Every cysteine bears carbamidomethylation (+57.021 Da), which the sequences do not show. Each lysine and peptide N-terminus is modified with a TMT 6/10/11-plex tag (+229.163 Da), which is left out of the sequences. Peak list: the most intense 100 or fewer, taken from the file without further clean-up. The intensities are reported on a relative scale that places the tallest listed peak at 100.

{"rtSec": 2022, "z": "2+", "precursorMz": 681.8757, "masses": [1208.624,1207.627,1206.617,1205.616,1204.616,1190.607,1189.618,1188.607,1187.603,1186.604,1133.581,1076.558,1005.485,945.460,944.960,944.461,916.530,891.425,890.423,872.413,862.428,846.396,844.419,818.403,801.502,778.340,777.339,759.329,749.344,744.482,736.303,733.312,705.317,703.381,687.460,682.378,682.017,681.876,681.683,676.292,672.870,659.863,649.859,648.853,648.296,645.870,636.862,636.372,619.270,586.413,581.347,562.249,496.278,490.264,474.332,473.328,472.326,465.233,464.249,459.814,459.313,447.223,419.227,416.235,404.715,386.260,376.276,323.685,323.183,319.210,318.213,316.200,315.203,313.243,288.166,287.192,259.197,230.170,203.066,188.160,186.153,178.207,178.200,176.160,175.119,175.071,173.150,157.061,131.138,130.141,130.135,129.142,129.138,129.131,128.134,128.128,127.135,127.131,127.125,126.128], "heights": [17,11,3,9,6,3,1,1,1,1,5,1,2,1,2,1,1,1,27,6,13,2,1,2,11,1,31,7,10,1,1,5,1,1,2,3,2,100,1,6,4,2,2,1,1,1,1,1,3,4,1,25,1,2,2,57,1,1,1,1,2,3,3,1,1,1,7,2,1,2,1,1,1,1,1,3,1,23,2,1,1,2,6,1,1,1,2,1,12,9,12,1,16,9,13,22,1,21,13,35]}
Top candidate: GCDGGTIPK, very high, 99%
Chemical formula: C52[13C]8H101N13[15N]2O18S
Monoisotopic mass: 1361.7379 Da
Explained intensity: 80%
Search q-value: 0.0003
Peak annotations: 376.276: y1, 473.328: y2, 586.413: y3, 687.460: y4, 744.482: y5, 801.502: y6, 916.530: y7, 1076.558: y8, 287.192: b1, 447.223: b2, 562.249: b3, 619.270: b4, 676.292: b5, 777.339: b6, 890.423: b7, 759.329: b6-H2O, 872.413: b7-H2O, 259.197: a1, 419.227: a2, 648.296: a5, 749.344: a6, 862.428: a7, 672.870: precursor-H2O++, 681.876: precursor++, 230.170: tag ion, 126.128: reporter ion, 127.125: reporter ion, 127.131: reporter ion, 127.135: reporter ion, 128.128: reporter ion, 128.134: reporter ion, 129.131: reporter ion, 129.138: reporter ion, 129.142: reporter ion, 130.135: reporter ion, 130.141: reporter ion, 131.138: reporter ion, 474.332: y2 isotope, 682.378: precursor++ isotope, 778.340: b6 isotope, 891.425: b7 isotope

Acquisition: Species sampled: Mus musculus. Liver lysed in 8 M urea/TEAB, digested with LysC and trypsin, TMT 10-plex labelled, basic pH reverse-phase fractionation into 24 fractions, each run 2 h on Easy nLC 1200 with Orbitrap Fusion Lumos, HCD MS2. Sample details: run type: fraction series; material: liver; genotype: Hlcs floxed; time: 24 h fasted; tmt mix: eGFP-injected control and iCre-injected Hlcs liver knockout; fraction: 14. Enzyme: trypsin. Spectra were recorded on Orbitrap Fusion Lumos using HCD fragmentation.